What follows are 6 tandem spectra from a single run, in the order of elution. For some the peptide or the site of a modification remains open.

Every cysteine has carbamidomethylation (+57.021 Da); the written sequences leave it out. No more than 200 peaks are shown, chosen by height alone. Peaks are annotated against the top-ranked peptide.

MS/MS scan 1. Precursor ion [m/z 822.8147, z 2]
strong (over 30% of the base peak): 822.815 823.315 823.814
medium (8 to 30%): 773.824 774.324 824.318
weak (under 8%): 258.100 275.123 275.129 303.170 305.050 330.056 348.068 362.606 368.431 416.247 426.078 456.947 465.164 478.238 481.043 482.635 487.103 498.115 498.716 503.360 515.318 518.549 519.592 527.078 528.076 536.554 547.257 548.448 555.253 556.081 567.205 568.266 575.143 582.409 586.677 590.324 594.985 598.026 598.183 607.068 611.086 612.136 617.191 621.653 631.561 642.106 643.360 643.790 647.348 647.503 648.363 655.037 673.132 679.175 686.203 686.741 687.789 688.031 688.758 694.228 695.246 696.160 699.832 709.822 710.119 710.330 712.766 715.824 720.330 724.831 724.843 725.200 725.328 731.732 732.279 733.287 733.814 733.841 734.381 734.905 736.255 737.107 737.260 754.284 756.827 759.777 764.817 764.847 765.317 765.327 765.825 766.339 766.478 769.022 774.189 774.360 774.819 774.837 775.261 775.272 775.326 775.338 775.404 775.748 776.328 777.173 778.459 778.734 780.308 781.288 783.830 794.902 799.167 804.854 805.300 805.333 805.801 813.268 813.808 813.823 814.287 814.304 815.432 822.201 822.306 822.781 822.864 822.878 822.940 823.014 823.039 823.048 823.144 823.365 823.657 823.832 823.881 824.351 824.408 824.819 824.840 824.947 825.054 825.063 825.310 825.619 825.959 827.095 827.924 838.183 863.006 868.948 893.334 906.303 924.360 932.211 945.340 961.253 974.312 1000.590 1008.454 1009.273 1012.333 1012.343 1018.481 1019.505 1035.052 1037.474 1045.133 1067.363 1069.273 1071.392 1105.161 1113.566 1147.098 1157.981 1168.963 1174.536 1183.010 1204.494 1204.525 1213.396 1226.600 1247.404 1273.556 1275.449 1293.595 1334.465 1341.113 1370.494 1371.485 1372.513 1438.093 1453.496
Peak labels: y5 (590.32), y6 +G (647.35), y7 +S (734.38), y12 (1370.49), y13^2 +H (754.28), b2 +HH (275.12), b5 +SS(+79.97)S(+79.97) (696.16), y10-H3PO4 (1018.48), b5-H3PO4 (598.18), b7-H3PO4 (813.27), b13-H3PO4 (1372.51), b13-NH3 (1453.50), parent-H3PO4^2 (773.82), parent-H2O^2 (813.81), parent-NH3^2 (814.29), parent^2 (822.82), parent-H3PO4^2 13C (774.32), parent-H3PO4^2 13C2 (774.82), parent-H2O^2 13C (814.30)
Sequence: HHSS(+79.97)S(+79.97)SQSGSSIQR, very weak; else HHS(+79.97)SS(+79.97)SQSGSSIQR, very weak; else HHS(+79.97)SSS(+79.97)QSGSSIQR, very weak; else HHS(+79.97)S(+79.97)SSQSGSSIQR, very weak

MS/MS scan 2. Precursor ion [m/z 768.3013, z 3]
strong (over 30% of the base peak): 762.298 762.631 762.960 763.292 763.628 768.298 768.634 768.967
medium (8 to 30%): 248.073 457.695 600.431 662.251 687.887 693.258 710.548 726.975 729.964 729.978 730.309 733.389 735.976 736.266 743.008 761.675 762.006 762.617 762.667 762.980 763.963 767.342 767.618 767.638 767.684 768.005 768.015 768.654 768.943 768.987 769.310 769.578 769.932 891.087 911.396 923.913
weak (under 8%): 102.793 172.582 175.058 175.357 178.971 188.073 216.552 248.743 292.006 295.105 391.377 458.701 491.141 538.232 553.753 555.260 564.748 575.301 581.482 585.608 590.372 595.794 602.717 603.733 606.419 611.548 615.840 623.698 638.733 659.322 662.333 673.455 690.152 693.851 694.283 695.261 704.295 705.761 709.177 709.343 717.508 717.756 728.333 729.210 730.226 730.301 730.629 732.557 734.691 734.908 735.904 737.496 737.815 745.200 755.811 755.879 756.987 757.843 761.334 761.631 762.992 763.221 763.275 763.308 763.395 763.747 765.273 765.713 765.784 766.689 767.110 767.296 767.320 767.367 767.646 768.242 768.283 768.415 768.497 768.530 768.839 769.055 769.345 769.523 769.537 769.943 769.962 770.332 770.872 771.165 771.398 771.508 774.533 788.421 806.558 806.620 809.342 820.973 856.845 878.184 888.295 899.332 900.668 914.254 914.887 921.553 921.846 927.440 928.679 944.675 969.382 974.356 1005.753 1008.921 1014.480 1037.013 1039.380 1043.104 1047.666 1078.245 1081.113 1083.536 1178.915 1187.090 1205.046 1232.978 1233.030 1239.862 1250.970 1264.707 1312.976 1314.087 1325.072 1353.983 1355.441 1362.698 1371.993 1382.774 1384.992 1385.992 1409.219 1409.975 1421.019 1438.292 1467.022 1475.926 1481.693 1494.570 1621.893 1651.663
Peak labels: -
Sequence: no peptide assigned

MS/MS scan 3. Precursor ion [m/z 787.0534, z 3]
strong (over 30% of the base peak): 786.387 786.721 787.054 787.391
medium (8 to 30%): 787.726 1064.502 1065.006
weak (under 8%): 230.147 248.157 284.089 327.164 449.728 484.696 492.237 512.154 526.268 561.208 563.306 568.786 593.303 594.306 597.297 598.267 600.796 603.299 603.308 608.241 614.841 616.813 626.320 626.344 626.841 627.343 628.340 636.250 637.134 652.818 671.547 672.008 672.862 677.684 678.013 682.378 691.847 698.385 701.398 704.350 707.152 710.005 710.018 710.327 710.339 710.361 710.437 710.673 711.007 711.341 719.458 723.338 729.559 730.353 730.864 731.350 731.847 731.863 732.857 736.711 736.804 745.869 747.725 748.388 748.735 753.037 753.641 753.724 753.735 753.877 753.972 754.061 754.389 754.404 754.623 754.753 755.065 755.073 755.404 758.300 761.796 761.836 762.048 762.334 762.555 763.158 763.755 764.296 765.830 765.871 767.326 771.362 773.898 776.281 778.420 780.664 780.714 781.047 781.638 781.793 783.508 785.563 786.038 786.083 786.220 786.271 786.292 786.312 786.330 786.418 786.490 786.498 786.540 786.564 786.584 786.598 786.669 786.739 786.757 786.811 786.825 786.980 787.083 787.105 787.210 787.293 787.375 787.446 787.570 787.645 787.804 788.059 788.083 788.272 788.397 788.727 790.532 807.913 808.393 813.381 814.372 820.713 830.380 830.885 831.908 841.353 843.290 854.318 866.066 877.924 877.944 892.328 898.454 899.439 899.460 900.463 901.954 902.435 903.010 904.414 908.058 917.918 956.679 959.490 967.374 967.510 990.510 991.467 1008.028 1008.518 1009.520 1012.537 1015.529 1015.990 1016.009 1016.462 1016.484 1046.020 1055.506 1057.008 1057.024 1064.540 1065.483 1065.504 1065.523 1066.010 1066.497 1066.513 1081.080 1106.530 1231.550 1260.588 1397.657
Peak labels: -
Sequence: no peptide assigned

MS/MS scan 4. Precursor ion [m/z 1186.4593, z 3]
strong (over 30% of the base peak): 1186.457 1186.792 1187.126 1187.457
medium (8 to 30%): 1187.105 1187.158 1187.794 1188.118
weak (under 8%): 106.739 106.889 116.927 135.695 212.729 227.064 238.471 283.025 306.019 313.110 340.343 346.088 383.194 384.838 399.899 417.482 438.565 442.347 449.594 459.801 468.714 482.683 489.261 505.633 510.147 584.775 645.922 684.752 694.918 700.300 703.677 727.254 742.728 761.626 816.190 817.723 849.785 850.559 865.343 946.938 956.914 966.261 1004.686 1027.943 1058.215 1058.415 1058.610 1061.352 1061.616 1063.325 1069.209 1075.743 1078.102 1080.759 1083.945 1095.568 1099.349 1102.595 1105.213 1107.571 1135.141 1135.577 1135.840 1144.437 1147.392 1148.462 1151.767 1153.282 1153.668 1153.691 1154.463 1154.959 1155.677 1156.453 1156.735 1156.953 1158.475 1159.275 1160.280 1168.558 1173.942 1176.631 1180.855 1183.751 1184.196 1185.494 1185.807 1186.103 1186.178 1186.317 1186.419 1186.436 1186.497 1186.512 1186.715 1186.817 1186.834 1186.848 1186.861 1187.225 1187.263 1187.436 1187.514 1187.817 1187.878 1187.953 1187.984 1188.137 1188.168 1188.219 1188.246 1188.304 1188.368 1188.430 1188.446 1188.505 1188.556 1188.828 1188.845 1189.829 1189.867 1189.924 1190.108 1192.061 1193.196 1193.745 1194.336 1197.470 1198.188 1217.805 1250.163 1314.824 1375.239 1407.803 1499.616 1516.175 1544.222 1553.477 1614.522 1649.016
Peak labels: -
Sequence: unassigned

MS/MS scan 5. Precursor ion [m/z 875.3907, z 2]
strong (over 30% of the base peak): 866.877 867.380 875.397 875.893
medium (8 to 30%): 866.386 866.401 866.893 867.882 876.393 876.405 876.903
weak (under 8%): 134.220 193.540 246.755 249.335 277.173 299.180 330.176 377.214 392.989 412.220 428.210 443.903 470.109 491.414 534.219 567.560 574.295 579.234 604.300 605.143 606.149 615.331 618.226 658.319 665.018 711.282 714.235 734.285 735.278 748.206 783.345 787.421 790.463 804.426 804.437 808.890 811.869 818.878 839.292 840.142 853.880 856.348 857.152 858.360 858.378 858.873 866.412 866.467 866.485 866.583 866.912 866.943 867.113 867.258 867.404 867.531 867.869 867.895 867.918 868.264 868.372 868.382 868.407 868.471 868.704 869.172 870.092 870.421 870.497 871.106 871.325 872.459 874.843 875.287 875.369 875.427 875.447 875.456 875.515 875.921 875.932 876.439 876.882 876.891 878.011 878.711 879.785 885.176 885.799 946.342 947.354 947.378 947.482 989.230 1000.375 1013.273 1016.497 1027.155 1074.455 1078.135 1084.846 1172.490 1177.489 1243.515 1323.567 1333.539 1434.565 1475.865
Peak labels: y5 (734.29), y7 +PD (946.34), y8 +K (1074.46), b4 (428.21), b7 +TFK (804.43), b9 +PD (1016.50), y11-NH3 (1434.57), b6-H2O (658.32), parent-H2O^2 (866.39), parent-NH3^2 (866.88), int. TFK (377.21)
Sequence: QGLETFKPDY(+79.97)SEQK, moderate; else QGLETFKPDYS(+79.97)EQK, very weak

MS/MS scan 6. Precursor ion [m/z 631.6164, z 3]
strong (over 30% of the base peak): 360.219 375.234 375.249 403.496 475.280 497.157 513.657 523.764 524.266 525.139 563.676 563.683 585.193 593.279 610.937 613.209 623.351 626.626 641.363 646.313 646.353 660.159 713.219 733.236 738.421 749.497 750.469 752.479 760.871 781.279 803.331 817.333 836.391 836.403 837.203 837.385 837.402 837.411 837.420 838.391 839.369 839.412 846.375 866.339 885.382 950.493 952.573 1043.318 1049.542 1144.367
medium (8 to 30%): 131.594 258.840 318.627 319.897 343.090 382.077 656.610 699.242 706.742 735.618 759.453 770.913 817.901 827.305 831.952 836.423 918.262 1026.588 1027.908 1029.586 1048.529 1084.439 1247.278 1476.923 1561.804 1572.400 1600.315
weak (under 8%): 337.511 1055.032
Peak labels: y7^2 (375.23), y13^2 (760.87), b5 (585.19), b6 +N (699.24), b8 +Y(+79.97)T (1043.32), b9 +T (1144.37), y11-NH3^2 (646.31)
Sequence: DPCDPNY(+79.97)TTPLHLAAK, strong
Monoisotopic mass: 1891.8176 Da | Precursor mass error: +5.2 ppm | Bonds covered: 5 of 15 | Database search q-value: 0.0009

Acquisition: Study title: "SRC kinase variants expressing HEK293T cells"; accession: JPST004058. The sample is from Homo sapiens. Sample details: strain: HEK293T; material: cell lysate; extract: TiO2 phosphopeptide enrichment. Peptides were produced with trypsin as the protease.